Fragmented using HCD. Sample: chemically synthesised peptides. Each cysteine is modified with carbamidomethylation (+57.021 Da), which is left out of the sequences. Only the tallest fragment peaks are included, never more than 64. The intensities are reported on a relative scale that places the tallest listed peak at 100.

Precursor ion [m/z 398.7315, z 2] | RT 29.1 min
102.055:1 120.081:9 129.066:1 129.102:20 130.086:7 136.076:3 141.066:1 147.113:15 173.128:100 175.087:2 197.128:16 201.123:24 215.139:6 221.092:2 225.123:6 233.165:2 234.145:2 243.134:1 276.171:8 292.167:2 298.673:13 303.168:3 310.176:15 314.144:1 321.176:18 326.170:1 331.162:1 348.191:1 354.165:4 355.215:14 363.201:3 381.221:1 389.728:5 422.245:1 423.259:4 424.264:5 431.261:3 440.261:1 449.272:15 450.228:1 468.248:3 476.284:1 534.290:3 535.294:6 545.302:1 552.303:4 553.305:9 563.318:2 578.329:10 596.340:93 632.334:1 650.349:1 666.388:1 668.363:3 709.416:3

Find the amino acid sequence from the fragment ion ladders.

Charge 2+ and m/z 398.7315 put the neutral mass of the precursor at 795.448 Da.

y ladder (C-terminus first), start = water + proton (19.018):
y1 147.113: +128.095 = K
y2 234.145: +87.032 = S
y3 321.176: +87.031 = S
y4 449.272: +128.096 = K
y5 596.340: +147.068 = F
The last y ion falls 200.12 short of MH+, which corresponds to possibly L/I + S, or T + V (order not shown)

b ions in order from the N-terminus, measured from a proton (1.007):
b2 201.123: +200.116 = possibly L/I + S, or T + V (order not shown)
b3 348.191: +147.068 = F
b4 476.284: +128.093 = K
b5 563.318: +87.034 = S
b6 650.349: +87.031 = S
Last b -> MH+ - H2O (whole peptide): 128.10 = K

So far the sequence reads [200.116]FKSSK, with masses in place of the unread parts.

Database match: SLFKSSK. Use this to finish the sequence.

The gap of 200.116 is SL, calculated 200.116.
Peptide mass: 795.449 Da (calculated).

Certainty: 99%
Fragment ions: y1 147.113; y2 234.145; y3 321.176; y4 449.272; y5 596.340; y5++ 298.673; y6++ 355.215; b2 201.123; b3 348.191; b4 476.284; b5 563.318; b6 650.349; y1-H2O 129.102; y1-NH3 130.086; y3-H2O 303.168; y4-H2O 431.261; y5-H2O 578.329; b5-H2O 545.302; b6-H2O 632.334; a2 173.128; precursor-H2O++ 389.728; int FK 276.171; int FKS 363.201; immonium F 120.081